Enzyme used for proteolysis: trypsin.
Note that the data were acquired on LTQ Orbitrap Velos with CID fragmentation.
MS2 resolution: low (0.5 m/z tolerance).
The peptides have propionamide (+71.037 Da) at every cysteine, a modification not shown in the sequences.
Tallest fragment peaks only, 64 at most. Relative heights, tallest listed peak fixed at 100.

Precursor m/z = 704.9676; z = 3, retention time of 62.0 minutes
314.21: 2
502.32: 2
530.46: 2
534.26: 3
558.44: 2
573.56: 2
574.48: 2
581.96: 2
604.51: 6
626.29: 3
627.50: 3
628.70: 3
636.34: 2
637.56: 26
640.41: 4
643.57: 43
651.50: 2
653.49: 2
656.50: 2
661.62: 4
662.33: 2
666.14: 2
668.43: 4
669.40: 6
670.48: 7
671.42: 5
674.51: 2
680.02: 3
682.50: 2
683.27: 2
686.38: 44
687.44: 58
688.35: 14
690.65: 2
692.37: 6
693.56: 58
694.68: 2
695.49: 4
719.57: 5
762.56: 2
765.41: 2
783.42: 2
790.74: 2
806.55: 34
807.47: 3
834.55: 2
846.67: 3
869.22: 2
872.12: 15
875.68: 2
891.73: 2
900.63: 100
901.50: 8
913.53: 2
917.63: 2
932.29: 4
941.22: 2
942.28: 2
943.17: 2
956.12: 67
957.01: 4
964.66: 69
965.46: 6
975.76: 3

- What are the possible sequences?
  {"GQQGMCDDFFEIHWSNK": "99%"}

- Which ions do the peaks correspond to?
  y4 (534.26) | y9++ (604.51) | y11++ (719.57) | y12++ (806.55) | y13++ (872.12) | y14++ (900.63) | y15++ (964.66) | y15+++ (643.57) | y16+++ (686.38) | b3 (314.21) | y15-H2O+++ (637.56)

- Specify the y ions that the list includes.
  y4, y9, y11, y12, y13, y14, y15 and y16.

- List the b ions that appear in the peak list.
  b3.

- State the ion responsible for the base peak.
  Peak at m/z 900.63, assigned y14++: the last 14 residues (GMCDDFFEIHWSNK), charge 2+.